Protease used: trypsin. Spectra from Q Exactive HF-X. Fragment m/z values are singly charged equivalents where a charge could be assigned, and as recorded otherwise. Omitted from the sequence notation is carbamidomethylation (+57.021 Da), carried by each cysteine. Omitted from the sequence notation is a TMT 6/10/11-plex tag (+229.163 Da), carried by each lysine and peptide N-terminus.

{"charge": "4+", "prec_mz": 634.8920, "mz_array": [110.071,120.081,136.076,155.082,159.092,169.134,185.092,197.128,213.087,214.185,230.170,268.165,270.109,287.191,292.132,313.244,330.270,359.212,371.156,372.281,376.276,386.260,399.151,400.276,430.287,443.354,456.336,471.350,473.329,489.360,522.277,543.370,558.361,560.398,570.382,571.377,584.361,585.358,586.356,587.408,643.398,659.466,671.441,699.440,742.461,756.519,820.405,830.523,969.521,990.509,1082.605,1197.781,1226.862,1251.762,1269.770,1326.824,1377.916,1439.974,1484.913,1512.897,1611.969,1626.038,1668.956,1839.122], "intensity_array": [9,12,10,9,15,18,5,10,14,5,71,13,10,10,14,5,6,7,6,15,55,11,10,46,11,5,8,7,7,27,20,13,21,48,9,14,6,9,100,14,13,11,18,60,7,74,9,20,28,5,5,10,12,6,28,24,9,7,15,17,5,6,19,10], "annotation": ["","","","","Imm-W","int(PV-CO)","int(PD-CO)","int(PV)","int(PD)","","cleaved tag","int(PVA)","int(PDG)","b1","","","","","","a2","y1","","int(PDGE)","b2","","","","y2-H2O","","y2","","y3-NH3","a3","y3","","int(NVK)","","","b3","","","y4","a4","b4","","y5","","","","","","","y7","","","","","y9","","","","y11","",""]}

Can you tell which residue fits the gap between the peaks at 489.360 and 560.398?
The separation is 71.038, consistent with alanine (A) at residue mass 71.037.

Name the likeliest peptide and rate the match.
GIWIPDGENVKIPVAIK, 0.99

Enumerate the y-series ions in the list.
y1, y2, y3, y4, y5, y7, y9 and y11.

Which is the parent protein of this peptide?
Receptor tyrosine-protein kinase erbB-2 (ERBB2, P04626), residues 737 to 753.

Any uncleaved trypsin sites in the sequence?
1, after K11.

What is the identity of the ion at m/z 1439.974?
The peak at m/z 1439.974 is assigned to y9, which represents the last 9 residues (NVKIPVAIK), charge 1+.